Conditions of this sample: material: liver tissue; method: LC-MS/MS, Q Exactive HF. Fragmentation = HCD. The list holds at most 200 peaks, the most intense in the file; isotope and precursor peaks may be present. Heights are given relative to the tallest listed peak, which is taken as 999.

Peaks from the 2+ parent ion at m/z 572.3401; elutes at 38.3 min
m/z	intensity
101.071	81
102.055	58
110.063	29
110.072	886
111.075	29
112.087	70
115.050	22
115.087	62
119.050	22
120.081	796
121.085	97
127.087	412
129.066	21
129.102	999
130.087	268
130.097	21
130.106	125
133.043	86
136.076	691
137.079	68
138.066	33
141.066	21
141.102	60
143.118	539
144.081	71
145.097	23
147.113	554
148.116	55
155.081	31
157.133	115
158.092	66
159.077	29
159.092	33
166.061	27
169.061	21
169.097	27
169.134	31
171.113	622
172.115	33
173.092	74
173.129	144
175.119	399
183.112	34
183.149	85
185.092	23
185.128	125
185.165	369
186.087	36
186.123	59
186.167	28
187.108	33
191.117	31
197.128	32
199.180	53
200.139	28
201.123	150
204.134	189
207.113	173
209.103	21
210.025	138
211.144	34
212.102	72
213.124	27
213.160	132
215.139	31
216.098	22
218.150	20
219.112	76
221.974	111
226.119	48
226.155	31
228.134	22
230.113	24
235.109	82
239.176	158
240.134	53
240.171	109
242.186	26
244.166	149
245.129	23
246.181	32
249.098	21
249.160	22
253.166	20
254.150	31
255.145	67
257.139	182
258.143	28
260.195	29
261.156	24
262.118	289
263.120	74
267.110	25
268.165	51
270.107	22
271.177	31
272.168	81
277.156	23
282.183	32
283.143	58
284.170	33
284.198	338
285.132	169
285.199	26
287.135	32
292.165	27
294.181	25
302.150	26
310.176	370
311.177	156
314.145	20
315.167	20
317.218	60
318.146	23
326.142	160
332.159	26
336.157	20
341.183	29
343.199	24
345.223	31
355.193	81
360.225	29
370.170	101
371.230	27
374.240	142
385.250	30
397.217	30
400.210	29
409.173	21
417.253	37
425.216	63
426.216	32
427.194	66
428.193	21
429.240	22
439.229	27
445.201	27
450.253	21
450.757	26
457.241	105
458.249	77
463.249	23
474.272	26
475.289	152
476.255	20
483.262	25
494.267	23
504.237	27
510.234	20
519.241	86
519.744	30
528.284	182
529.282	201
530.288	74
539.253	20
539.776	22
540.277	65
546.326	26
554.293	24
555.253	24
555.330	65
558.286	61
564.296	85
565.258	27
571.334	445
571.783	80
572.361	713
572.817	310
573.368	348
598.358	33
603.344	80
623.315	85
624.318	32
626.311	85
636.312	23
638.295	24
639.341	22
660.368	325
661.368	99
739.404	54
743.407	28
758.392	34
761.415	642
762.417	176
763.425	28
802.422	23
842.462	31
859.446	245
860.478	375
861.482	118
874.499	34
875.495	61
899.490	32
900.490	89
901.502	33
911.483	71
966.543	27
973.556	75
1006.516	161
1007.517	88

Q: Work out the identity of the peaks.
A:
- y1-18, 129.102
- y9, 761.415
- b2, 171.113
- y1, 147.113
- a2, 143.118
- y10, 860.478
- b3, 284.198
- y8, 660.368
- y1-17, 130.087
- y2, 204.134
- y9 iso1, 762.417
- y5, 475.289
- y4, 374.240
- y1-18 iso1, 130.106
- y10 iso1, 861.482
- y8 iso1, 661.368
- y7, 603.344
- internal-GAT-18, 212.102
- y3, 317.218
- y2-18, 186.123
- y1 iso1, 148.116
- internal-VTG-18, 240.134
- internal-GGA, 186.087
- y2-17, 187.108
- b7, 598.358
- b2 iso1, 172.115
- internal-TGGA, 287.135
- y9-18, 743.407
- y9 iso2, 763.425
- internal-VTG, 258.143
- internal-IVTG, 371.230
- y6, 546.326
- b3 iso1, 285.199
- internal-GAT, 230.113
- internal-ATGI, 343.199
- internal-TGG, 216.098
- internal-GIG, 228.134
- internal-VTGG, 315.167

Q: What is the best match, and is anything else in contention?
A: VAIVTGGATGIGK
Confidence: 99%

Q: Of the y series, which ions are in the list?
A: y1, y2, y3, y4, y5, y6, y7, y8, y9 and y10.

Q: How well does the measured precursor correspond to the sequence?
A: That is an error of -0.2 ppm, since the calculated m/z is 572.3402.

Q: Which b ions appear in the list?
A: b2, b3 and b7.

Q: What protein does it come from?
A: Peroxisomal trans-2-enoyl-CoA reductase (PECR, Q9BY49), residues 20 to 32.